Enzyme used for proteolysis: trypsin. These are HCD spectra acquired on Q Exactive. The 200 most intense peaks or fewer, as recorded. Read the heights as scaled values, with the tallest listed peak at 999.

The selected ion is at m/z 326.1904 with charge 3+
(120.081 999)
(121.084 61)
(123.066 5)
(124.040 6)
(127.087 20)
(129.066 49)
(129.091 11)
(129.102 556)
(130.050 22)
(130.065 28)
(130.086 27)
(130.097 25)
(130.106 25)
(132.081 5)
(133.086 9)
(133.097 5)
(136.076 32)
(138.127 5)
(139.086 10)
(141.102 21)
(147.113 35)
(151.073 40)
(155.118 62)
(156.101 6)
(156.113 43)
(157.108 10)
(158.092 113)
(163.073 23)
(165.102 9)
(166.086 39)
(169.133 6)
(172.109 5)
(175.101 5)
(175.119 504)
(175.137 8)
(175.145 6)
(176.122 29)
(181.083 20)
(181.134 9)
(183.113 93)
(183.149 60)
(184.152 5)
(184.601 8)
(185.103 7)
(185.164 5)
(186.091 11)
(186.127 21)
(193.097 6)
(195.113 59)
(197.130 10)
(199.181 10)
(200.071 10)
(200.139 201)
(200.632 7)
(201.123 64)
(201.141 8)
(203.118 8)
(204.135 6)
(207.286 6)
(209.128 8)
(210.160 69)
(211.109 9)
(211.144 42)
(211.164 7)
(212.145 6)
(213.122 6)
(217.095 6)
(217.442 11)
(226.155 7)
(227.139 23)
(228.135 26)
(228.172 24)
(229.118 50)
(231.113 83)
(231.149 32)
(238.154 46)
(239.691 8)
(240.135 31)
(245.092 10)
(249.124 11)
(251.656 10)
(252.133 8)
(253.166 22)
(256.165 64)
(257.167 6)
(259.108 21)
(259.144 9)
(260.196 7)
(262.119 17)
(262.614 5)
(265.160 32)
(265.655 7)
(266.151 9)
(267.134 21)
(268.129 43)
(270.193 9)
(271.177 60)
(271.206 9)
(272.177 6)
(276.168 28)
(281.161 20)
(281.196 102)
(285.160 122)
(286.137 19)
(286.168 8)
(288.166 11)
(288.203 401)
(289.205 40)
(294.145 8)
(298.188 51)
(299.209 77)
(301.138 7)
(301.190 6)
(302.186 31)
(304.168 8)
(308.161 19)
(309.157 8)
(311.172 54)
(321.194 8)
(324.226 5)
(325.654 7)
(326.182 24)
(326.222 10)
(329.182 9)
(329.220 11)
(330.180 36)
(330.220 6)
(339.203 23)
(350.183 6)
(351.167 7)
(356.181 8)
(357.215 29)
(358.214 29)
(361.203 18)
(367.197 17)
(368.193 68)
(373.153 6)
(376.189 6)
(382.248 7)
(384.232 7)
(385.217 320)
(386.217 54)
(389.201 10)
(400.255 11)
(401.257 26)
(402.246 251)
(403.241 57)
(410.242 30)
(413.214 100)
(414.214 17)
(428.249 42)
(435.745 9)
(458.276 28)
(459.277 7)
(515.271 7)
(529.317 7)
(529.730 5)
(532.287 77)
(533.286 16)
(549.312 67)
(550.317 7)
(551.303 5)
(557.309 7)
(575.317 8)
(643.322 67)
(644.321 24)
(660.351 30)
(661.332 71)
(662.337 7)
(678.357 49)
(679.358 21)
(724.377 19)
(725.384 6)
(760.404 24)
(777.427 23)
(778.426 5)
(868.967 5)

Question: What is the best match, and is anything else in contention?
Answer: AKVEFNIR
Reliability: near certain
Other candidates: n/a

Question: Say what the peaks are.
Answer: 175.119 y1, 288.203 y2, 402.246 y3, 549.312 y4, 678.357 y5, 777.427 y6, 200.139 b2, 299.209 b3, 428.249 b4, 575.317 b5, 288.166 b5^2, 157.108 y1-H2O, 158.092 y1-NH3, 270.193 y2-H2O, 271.177 y2-NH3, 385.217 y3-NH3, 532.287 y4-NH3, 660.351 y5-H2O, 661.332 y5-NH3, 760.404 y6-NH3, 183.113 b2-NH3, 281.196 b3-H2O, 141.102 b3-H2O^2, 410.242 b4-H2O, 557.309 b5-H2O, 400.255 a4, 201.123 internal-VE-CO, 211.109 internal-VE-H2O, 228.135 internal-NI, 228.172 internal-KV, 229.118 internal-VE, 262.119 internal-FN, 339.203 internal-KVE-H2O, 357.215 internal-KVE, 376.189 internal-VEF, 120.081 imm(F), 121.084 imm(F) isotope, 176.122 y1 isotope, 201.141 b2 isotope, 289.205 y2 isotope, 386.217 y3-NH3 isotope, 533.286 y4-NH3 isotope, 550.317 y4 isotope, 662.337 y5-NH3 isotope, 679.358 y5 isotope, 778.426 y6 isotope

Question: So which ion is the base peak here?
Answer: It is imm(F) at m/z 120.081: the immonium ion of phenylalanine.

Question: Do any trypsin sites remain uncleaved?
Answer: Yes, 1; the enzyme did not cut after K2.

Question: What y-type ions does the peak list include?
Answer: y1, y2, y3, y4, y5 and y6.